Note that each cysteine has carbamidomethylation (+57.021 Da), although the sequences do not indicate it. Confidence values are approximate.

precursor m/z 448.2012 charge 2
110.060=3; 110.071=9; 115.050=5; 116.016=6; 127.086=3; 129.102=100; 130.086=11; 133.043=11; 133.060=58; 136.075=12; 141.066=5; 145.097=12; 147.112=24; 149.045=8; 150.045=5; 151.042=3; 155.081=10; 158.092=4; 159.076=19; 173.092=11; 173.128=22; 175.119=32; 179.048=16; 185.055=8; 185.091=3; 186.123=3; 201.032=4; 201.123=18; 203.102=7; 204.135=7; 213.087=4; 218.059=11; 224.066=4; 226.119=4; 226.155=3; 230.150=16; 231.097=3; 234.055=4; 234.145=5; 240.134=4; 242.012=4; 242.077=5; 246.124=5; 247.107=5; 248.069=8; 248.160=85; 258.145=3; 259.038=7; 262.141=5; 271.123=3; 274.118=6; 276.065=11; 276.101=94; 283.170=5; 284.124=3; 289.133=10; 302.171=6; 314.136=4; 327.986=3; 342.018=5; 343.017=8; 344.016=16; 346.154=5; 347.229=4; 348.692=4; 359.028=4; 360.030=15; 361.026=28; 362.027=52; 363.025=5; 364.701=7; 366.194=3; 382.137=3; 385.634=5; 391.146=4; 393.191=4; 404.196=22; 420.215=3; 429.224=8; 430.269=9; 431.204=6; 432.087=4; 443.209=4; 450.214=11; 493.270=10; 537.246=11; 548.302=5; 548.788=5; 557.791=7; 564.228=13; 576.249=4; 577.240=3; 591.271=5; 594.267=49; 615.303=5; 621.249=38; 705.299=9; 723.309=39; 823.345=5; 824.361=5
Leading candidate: ATEGSGSMR
Conf.: confident
Elemental formula: C33H58N12O15S
Theoretical neutral mass: 894.3865 Da
Precursor error: +1.5 ppm
Explained intensity: 18%
Protein's organism: Homo sapiens
Precursor neutral mass: 894.388 Da
Peak labels:
a2 145.097
b2-H2O 155.081
y1-NH3 158.092
b2 173.092
y1 175.119
b3-H2O 284.124
y2-NH3 289.133
y3 393.191
y4 450.214
y5 537.246
y6-H2O 576.249
y6-NH3 577.240
y6 594.267
y7-H2O 705.299
y7 723.309
y8 824.361

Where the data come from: Organism(s): Homo sapiens. Conditions of this sample: strain: HEK293T; material: cells; genotype: overexpression of Flag-tagged Amuc_2172; treatment: bait: Flag-Amuc_2172; extract: anti-Flag immunoprecipitation. Digestion protease: trypsin. The mass spectrometer used was Orbitrap Fusion Lumos, with HCD as the fragmentation method.